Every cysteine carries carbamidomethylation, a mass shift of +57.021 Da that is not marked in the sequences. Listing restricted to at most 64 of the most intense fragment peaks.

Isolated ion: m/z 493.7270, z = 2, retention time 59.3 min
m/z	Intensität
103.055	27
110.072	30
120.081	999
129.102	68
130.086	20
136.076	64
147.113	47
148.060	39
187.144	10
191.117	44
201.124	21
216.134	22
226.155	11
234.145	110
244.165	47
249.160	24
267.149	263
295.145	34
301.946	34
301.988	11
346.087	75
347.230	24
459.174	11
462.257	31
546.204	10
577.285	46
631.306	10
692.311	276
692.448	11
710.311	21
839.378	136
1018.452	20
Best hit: FFDDDLSK (tentative) or FFDDDISK (tentative)
Measured neutral mass: 985.439 Da
What each peak is under the best match: y1 147.113, y2 234.145, y3 347.230, y4 462.257, y5 577.285, y6 692.311, y7 839.378, b2 295.145, y1-H2O 129.102, y1-NH3 130.086, y2-H2O 216.134, a2 267.149, LS internal 201.124, DDD internal 346.087, DDDL internal 459.174, immonium F 120.081

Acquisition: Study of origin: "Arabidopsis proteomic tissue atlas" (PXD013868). Biological source: Arabidopsis thaliana. Experimental condition: strain: Columbia-0; genotype: wild type. enzyme=trypsin. Acquisition details: instrument Q Exactive HF, fragmentation HCD.